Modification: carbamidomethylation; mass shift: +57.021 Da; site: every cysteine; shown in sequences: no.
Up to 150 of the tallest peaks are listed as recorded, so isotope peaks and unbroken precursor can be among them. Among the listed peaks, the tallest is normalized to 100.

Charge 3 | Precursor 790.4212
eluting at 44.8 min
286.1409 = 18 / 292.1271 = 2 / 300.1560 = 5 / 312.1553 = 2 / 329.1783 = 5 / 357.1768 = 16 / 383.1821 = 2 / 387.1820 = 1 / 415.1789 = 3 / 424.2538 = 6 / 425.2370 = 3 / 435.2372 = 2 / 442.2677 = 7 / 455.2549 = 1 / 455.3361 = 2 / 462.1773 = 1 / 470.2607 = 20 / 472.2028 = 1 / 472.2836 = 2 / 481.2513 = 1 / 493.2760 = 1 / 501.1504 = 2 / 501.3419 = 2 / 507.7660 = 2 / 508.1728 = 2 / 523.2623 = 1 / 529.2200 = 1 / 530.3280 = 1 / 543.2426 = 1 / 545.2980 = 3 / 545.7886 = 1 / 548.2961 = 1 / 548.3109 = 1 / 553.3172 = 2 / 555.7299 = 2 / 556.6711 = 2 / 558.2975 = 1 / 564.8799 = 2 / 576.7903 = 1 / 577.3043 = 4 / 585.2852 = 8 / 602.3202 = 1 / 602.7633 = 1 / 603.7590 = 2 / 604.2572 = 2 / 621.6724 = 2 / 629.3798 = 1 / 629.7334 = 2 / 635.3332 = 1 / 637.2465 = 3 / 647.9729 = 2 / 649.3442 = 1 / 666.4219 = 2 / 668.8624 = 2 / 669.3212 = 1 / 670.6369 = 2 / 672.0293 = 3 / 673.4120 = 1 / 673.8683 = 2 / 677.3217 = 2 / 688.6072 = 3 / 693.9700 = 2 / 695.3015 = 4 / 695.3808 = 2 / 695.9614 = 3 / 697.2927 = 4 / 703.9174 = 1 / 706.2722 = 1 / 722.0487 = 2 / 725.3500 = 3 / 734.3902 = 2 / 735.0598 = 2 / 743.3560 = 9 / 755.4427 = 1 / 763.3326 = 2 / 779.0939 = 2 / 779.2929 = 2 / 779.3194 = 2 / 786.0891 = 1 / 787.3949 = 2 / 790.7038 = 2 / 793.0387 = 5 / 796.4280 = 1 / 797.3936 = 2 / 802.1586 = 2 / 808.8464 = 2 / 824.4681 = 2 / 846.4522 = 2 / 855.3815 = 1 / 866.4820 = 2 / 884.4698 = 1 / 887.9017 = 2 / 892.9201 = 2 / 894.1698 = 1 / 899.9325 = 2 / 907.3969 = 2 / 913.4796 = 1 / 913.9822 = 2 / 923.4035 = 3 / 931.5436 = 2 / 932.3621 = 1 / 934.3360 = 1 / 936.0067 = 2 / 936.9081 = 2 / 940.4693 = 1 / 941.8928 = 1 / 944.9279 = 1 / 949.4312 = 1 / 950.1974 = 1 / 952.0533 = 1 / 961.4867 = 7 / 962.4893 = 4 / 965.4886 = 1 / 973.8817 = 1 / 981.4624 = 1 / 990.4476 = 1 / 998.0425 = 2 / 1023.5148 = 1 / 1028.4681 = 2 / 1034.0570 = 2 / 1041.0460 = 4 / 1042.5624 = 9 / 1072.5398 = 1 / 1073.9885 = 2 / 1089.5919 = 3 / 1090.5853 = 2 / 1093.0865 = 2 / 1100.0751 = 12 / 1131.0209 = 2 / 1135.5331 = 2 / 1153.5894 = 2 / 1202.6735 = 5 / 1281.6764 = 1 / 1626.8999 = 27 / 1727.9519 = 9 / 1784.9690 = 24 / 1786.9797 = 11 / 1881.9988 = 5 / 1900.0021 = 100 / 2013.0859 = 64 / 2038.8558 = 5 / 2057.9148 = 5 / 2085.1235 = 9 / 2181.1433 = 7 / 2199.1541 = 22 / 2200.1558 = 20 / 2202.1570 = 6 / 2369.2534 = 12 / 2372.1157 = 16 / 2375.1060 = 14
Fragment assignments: 961.4867 (y9); 481.2513 (y9^2+); 1089.5919 (y10 +K); 545.2980 (y10^2+); 1202.6735 (y11 +I); 1626.8999 (y15); 1727.9519 (y16 +T); 1784.9690 (y17 +G); 1900.0021 (y18 +D); 2013.0859 (y19 +I); 1042.5624 (y20^2+ +A); 695.3808 (y20^3+); 2199.1541 (y21 +D); 1100.0751 (y21^2+); 286.1409 (b3 +GLD); 357.1768 (b4 +A); 470.2607 (b5 +I); 585.2852 (b6 +D); 743.3560 (b8 +GT); 884.4698 (y17-17^2+); 1881.9988 (y18-18); 998.0425 (y19-18^2+); 1034.0570 (y20-17^2+); 2181.1433 (y21-18); 725.3500 (b8-18); 1041.0460 (b21-17^2+); 442.2677 (a5); 2369.2534 (precursor); 292.1271 (internal SGF); 300.1560 (internal LDA); 415.1789 (internal DAID); 425.2370 (internal PVLD); 666.4219 (internal PVLDIK); 962.4893 (y9 iso1); 2200.1558 (y21 iso1)
Sequence: GLDAIDGTPVLDIKPVMSGFAPR (confident)
PTMs: none
Molecular formula: C106H173N27O32S
Calculated mass: 2368.2461 Da
Error: -1.8 ppm
Intensity explained: 63%
Source protein: TsaA-like domain-containing protein (CCNA_00119, A0A0H3C592)
Protein positions: 114-136

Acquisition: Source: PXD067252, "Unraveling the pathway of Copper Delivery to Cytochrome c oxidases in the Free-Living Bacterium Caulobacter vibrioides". The origin of the sample is Caulobacter vibrioides NA1000. The sample: strain: NA1000; material: whole cells. Protein digestion was performed with trypsin. These spectra were measured on timsTOF Pro.